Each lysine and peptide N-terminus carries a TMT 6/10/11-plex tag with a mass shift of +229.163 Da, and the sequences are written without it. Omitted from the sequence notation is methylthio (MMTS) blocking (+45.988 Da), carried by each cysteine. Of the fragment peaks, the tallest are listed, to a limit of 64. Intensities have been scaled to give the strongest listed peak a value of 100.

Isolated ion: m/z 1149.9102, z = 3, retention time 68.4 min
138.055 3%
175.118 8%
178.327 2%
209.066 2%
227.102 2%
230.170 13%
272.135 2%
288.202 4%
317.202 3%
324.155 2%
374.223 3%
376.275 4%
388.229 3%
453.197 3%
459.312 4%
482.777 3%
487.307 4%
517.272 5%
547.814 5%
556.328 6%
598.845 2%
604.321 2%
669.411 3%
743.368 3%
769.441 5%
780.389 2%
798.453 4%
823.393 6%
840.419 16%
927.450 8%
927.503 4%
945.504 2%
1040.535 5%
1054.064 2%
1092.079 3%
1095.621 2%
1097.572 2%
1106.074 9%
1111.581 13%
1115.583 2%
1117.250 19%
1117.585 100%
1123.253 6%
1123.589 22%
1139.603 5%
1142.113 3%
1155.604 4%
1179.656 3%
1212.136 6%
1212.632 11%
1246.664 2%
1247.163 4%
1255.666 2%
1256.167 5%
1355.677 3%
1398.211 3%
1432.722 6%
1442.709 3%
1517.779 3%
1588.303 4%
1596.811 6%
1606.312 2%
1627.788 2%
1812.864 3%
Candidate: SGLS[+79.9663]LEELRIVEGQGQSSEVISPPEEVNR (99%)
Chemical formula: C140[13C]4H241N39[15N]O55P
Calculated mass: 3446.7133 Da
Precursor error: -1.3 ppm
Intensity explained: 46%
Bonds covered: 16 of 28
Protein match: Kinesin-like protein KIF1B (Kif1b, Q60575)
Location: 1054-1082
Measured neutral mass: 3446.709 Da
Identified fragments:
138.055 3% [?]
175.118 8% [y1]
178.327 2% [?]
209.066 2% [?]
227.102 2% [?]
230.170 13% [tag ion]
272.135 2% [y2-NH3]
288.202 4% [?]
317.202 3% [b1]
324.155 2% [int. PPE]
374.223 3% [b2]
376.275 4% [?]
388.229 3% [y3]
453.197 3% [int. PPEE]
459.312 4% [a3]
482.777 3% [?]
487.307 4% [b3]
517.272 5% [y4]
547.814 5% [?]
556.328 6% [b4-H3PO4]
598.845 2% [b9-H3PO4++]
604.321 2% [?]
669.411 3% [b5-H3PO4]
743.368 3% [y6]
769.441 5% [b12-H3PO4++]
780.389 2% [?]
798.453 4% [b6-H3PO4]
823.393 6% [y7-NH3]
840.419 16% [y7]
927.450 8% [y8]
927.503 4% [b7-H3PO4]
945.504 2% [?]
1040.535 5% [y9]
1054.064 2% [?]
1092.079 3% [?]
1095.621 2% [?]
1097.572 2% [?]
1106.074 9% [b19-H3PO4++]
1111.581 13% [?]
1115.583 2% [?]
1117.250 19% [precursor-H3PO4+++]
1117.585 100% [?]
1123.253 6% [?]
1123.589 22% [?]
1139.603 5% [y10]
1142.113 3% [?]
1155.604 4% [?]
1179.656 3% [?]
1212.136 6% [y22++]
1212.632 11% [y22++ 13C]
1246.664 2% [?]
1247.163 4% [?]
1255.666 2% [b22-H3PO4++]
1256.167 5% [b22-H3PO4++ 13C]
1355.677 3% [y12]
1398.211 3% [?]
1432.722 6% [?]
1442.709 3% [y13]
1517.779 3% [?]
1588.303 4% [b28-H3PO4++]
1596.811 6% [?]
1606.312 2% [?]
1627.788 2% [y15]
1812.864 3% [y17]

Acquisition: Material from Mus musculus was analysed. The protease here was trypsin. These spectra were measured on Orbitrap Fusion Lumos.